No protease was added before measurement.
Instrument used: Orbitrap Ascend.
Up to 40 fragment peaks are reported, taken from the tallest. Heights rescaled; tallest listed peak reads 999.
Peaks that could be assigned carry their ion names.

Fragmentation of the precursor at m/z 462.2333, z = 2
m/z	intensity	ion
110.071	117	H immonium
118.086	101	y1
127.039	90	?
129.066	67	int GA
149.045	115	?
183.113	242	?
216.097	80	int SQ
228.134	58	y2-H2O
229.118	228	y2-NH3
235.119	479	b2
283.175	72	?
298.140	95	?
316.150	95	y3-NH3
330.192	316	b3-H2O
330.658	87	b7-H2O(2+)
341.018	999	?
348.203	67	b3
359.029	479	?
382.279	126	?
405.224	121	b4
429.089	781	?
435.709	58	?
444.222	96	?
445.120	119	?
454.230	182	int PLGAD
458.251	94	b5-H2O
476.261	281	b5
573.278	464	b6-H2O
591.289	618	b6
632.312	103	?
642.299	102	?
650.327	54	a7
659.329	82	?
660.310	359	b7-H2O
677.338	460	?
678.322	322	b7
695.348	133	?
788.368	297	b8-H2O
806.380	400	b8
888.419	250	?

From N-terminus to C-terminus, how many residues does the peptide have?
Residue count: 9.

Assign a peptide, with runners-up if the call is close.
HPLGADSQV
Conf.: 99%

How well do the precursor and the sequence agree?
Since the calculated m/z is 462.2327, the error works out to +1.3 ppm.